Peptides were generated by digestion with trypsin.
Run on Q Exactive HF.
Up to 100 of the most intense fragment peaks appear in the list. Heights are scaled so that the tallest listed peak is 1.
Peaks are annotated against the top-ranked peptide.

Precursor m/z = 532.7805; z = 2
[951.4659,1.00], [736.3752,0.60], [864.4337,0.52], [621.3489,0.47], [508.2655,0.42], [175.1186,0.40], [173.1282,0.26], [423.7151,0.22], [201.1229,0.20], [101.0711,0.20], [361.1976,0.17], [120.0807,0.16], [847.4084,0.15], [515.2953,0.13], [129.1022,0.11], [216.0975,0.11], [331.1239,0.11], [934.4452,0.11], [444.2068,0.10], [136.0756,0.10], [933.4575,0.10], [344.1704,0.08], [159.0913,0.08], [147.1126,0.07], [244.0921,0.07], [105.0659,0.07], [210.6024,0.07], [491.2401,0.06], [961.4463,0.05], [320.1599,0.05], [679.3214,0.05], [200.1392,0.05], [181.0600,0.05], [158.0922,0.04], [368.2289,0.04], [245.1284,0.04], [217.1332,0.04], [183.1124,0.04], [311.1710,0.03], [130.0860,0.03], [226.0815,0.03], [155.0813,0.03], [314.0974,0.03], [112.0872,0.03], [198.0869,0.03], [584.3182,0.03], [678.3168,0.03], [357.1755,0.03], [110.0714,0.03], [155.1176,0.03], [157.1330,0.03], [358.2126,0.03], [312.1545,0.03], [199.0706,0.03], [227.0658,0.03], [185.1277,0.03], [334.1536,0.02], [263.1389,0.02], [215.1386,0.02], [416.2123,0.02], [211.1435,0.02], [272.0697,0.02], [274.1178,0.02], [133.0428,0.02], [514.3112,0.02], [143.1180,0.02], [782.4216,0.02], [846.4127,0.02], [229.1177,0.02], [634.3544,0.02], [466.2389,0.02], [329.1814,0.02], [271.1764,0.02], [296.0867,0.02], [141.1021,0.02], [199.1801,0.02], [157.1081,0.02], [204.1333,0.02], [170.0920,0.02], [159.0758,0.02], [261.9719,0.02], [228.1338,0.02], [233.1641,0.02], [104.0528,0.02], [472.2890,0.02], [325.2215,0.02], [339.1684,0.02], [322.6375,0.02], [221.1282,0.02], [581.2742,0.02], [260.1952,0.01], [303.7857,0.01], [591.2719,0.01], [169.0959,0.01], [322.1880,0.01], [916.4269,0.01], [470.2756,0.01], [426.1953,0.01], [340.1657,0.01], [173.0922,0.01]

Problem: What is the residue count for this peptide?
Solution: 8 residues.

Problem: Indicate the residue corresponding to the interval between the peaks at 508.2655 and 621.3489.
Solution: With a residue mass of 113.0841, leucine or isoleucine (L/I) matches the gap of 113.0834.

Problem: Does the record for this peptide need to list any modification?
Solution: None.

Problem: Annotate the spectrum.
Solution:
y1: 175.1186
y2: 361.1976
y3: 508.2655
y4: 621.3489
y5: 736.3752
y6: 864.4337
y7: 951.4659
b2: 201.1229
b3: 329.1814
b4: 444.2068
y1-H2O: 157.1081
y1-NH3: 158.0922
y2-NH3: 344.1704
y3-NH3: 491.2401
y6-NH3: 847.4084
y6-H2O++: 423.7151
y7-H2O: 933.4575
y7-NH3: 934.4452
b2-H2O: 183.1124
b3-H2O: 311.1710
b3-NH3: 312.1545
b4-H2O: 426.1953
a2: 173.1282
a4: 416.2123
SQ-H2O internal: 198.0869
SQ internal: 216.0975
DI internal: 229.1177
QD internal: 244.0921
SQD internal: 331.1239
FW internal: 334.1536
QDI internal: 357.1755
imm(Q): 101.0711
imm(R-NH3): 112.0872
imm(F): 120.0807
imm(W): 159.0913

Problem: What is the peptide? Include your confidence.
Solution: {"ISQDIFWR": "99%"}

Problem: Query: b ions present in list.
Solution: b2, b3 and b4.

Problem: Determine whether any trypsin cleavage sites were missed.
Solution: The peptide contains none.